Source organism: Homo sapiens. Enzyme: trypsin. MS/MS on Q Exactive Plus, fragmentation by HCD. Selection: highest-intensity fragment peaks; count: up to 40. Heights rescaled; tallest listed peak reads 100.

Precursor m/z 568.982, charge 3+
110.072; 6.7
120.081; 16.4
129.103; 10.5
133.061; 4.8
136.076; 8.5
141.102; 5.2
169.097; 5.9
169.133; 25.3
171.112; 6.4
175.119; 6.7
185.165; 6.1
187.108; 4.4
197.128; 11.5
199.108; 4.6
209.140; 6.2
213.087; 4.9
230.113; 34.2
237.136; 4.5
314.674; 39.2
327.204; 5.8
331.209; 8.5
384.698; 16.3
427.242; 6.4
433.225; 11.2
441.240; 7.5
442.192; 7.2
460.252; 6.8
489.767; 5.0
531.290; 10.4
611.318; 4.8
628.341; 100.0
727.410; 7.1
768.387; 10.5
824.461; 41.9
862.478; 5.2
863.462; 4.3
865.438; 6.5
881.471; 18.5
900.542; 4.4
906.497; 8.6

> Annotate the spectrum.
628.341  y6
824.461  y8
314.674  y6²⁺
230.113  int(AAS)
169.133  int(PV-CO)
881.471  b9
384.698  b8²⁺
197.128  int(PV)
768.387  b8
531.290  y5
331.209  y3
441.240  b9²⁺
442.192  int(PAASD)
727.410  y7
460.252  y4
175.119  y1
171.112  a2
169.097  int(PA)
327.204  b3
141.102  int(PA-CO)
489.767  b10²⁺
611.318  y6-NH3
199.108  b2
863.462  b9-H2O

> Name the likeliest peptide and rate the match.
PTKPAASDLPVPAEGVR [high, 99%]

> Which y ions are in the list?
y1, y3, y4, y5, y6, y7 and y8.